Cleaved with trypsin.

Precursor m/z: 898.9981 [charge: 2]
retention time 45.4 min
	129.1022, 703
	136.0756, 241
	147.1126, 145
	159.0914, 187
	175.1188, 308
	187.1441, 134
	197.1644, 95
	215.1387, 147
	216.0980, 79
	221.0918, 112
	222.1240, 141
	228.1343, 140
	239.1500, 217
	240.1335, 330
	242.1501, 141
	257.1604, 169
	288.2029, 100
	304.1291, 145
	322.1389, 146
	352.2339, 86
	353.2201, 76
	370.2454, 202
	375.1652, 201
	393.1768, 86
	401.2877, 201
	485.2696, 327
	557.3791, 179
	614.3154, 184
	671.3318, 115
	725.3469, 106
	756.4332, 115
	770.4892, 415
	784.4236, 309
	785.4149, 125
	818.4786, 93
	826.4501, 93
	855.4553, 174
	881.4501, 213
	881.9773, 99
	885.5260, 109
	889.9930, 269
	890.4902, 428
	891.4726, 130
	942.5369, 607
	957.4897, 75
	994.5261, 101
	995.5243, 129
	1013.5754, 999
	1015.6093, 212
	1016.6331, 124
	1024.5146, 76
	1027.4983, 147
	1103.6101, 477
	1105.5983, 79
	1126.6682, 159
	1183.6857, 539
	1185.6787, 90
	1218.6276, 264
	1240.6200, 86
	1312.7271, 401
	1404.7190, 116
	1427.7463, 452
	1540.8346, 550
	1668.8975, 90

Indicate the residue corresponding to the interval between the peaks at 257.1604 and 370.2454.
Gap of 113.0850 observed, consistent with residue mass 113.0841 for leucine or isoleucine (L/I).

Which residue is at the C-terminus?
It is arginine (R).

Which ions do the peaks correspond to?
175.1188: y1 +R | 288.2029: y2 +L | 401.2877: y3 +L | 557.3791: y5 +GV | 770.4892: y7 +NV | 885.5260: y8 +D | 942.5369: y9 +G | 1013.5754: y10 +A | 1126.6682: y11 +I | 1183.6857: y12 +G | 1312.7271: y13 +E | 1427.7463: y14 +D | 1540.8346: y15 +L | 1668.8975: y16 +Q | 257.1604: b2 +KQ | 370.2454: b3 +L | 485.2696: b4 +D | 614.3154: b5 +E | 671.3318: b6 +G | 784.4236: b7 +I | 855.4553: b8 +A | 1027.4983: b10 +GD | 1240.6200: b12 +NV | 826.4501: y16-NH3++ | 239.1500: b2-H2O | 240.1335: b2-NH3 | 352.2339: b3-H2O | 353.2201: b3-NH3 | 889.9930: parent-H2O++ | 890.4902: parent-NH3++ | 242.1501: QL internal

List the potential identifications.
KQLDEGIAGDNVGVLLR [0.99]

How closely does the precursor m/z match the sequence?
With a calculated m/z of 898.9969, the error comes to +1.4 ppm.